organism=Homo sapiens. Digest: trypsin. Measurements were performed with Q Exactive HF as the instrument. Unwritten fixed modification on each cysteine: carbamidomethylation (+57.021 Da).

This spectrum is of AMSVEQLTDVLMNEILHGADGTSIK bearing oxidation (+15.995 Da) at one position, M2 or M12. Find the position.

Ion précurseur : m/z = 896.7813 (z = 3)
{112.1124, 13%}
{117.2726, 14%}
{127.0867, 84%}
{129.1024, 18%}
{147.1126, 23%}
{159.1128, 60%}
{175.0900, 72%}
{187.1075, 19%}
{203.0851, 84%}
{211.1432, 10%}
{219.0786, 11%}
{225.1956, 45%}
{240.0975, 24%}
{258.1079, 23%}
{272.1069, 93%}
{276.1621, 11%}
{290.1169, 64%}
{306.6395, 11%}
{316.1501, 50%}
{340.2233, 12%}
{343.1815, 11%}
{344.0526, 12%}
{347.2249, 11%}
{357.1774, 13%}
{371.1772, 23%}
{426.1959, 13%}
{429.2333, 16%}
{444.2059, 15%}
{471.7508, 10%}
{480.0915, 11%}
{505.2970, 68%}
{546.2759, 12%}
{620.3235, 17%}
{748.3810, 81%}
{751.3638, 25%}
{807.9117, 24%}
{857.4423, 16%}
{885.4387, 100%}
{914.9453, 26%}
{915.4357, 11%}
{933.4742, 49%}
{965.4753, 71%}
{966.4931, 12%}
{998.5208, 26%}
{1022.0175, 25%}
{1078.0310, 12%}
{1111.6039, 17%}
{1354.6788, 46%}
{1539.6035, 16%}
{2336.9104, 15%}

Judged by b2 at 203.0851, b3 at 290.1169 and y18²⁺ at 965.4753, the fit is to M12 and not to M2. M12 bears the modification, and the peptide is AMSVEQLTDVLM[Oxidation]NEILHGADGTSIK.

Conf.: very high, 99%
Identified fragments: y9 (885.4387); b3-H2O (272.1069); b2 (203.0851); y8 (748.3810); a2 (175.0900); y18²⁺ (965.4753); y5 (505.2970); b3 (290.1169); int SV-CO (159.1128); int SVE (316.1501); y18-CH4SO²⁺ (933.4742); y13 (1354.6788); y17²⁺ (914.9453); y10 (998.5208); y14²⁺ (751.3638); y19²⁺ (1022.0175); int EQ-H2O (240.0975); y15²⁺ (807.9117); b4-H2O (371.1772); y1 (147.1126); int EQ (258.1079); int SV (187.1075); y1-H2O (129.1024); y11 (1111.6039); y6 (620.3235); int LTDV (429.2333); y16²⁺ (857.4423); int SVEQ (444.2059); int VEQ (357.1774); y3 (347.2249); int MS (219.0786)